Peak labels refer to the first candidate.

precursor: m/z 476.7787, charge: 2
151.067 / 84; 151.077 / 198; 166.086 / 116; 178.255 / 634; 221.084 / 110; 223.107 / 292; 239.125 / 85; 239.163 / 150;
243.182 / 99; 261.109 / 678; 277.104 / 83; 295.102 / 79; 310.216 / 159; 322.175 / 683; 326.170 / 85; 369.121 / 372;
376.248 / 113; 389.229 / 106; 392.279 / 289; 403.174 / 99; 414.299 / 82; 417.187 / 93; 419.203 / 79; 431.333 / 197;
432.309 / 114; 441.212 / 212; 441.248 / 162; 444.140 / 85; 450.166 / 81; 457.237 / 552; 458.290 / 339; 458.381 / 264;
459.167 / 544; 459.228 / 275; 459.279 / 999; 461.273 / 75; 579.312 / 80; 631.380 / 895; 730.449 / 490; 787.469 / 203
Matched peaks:
mz,ion
166.086,y1 +F
223.107,y2 +G
322.175,y3 +V
579.312,y6 +SGI
461.273,b4
631.380,b6 +GI
730.449,b7 +V
787.469,b8 +G
Leading candidate: ILFSGIVGF - near certain
Mods: none | Formula: C48H73N9O11 | Share of listed intensity explained: 27% | Source protein: Guanylate cyclase soluble subunit beta-1 (GUCY1B1, Q02153) | Order taken from the database: I1-F3, G5-I6

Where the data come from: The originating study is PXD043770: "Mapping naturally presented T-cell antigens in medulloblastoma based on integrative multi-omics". The sample material stems from Homo sapiens. The peptides under study were measured in the absence of a protease digestion step. For these measurements the instrument was Orbitrap Fusion Lumos and fragmentation was done by CID.